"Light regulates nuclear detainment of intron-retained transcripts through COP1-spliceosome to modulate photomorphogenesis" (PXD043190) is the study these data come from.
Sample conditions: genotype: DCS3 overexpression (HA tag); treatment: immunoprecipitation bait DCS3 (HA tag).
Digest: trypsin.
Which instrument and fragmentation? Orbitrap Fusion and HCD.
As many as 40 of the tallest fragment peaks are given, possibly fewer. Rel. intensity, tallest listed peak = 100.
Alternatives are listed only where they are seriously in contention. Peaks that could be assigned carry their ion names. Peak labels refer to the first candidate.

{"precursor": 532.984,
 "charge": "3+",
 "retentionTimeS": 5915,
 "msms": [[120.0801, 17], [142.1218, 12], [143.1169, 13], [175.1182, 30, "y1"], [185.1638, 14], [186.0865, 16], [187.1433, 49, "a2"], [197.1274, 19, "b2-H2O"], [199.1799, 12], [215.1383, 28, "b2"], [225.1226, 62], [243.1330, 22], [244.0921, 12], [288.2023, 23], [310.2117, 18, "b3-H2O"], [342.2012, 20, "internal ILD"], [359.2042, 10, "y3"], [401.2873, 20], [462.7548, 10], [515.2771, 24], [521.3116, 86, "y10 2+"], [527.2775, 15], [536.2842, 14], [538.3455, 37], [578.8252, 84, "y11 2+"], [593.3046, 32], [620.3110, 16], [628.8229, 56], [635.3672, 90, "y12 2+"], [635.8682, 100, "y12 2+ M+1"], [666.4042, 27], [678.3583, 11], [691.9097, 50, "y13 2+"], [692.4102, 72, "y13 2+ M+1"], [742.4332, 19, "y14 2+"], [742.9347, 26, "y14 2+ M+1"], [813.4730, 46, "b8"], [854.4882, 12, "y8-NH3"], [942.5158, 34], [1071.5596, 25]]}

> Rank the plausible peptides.
LTILDGISGVIRPSR (very strong, 99%)

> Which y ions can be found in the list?
y1, y3, y10, y11, y12, y13 and y14.

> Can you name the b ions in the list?
b2 and b8.

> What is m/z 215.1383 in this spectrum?
mz=215.1383; ion=b2; description=the first 2 residues (LT), charge 1+

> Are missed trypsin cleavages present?
No site was missed.